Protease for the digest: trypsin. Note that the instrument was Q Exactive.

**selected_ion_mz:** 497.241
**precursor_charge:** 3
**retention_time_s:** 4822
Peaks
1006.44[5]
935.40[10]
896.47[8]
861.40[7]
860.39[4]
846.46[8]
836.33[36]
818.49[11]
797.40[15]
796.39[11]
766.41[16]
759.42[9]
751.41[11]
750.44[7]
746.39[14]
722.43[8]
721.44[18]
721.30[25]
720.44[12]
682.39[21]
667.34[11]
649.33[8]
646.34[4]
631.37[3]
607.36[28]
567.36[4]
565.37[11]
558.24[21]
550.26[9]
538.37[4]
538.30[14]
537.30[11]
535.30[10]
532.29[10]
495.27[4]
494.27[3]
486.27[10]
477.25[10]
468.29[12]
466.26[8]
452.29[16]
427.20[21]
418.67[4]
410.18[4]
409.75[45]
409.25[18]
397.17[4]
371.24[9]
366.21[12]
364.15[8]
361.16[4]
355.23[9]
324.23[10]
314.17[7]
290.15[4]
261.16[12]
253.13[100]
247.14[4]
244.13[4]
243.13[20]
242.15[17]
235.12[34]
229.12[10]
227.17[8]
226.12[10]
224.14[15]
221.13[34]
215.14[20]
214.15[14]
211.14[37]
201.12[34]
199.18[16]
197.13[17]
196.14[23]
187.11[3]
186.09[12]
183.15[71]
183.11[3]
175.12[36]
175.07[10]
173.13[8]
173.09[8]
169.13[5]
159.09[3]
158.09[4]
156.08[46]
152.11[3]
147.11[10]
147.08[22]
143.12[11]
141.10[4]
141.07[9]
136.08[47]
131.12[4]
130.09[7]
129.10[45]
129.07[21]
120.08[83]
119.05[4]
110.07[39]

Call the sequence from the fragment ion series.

Taking the precursor at m/z 497.241 with its charge of 3+, we get a neutral mass of 1488.701 Da.

y ladder from the C-terminus, baseline water + proton = 19.018:
y1 175.12: +156.10 = R
y2 290.15: +115.03 = D
y3 427.20: +137.05 = H
y4 558.24: +131.04 = M
y5 721.30: +163.06 = Y
y6 836.33: +115.03 = D
y7 935.40: +99.07 = V
y8 1006.44: +71.04 = A
From the last y ion up to MH+: 483.27 = a stretch that the mass alone does not identify

b ions, from the N-terminus, starting at a proton (1.007):
b2 242.15: +241.14 = a gap (could be L/I + Q, in either order)
b3 355.23: +113.08 = L/I

Given the precursor mass, the b ion at 355.23 and the y ion at 1006.44 break bonds that are 129.05 apart: E

From these steps alone: {241.14}LEAVDYMHDR. L = Leu or Ile.

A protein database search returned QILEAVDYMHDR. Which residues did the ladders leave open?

241.14 = QI (calculated 241.143)
Calculated mass 1488.703 Da; observed 1488.701 Da.

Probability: 99%
Explained peaks: y1+ +R at 175.12, y2+ +D at 290.15, y3+ +H at 427.20, y4+ +M at 558.24, y5+ +Y at 721.30, y5++ at 361.16, y6+ +D at 836.33, y6++ at 418.67, y7+ +V at 935.40, y8+ +A at 1006.44, b2+ +QI at 242.15, b3+ +L at 355.23, y1-NH3+ at 158.09, y3-NH3+ at 410.18, b2-H2O+ at 224.14, b4-H2O+ at 466.26, b5-H2O+ at 537.30, a2+ at 214.15, internal LEA at 314.17, immonium H at 110.07, immonium Y at 136.08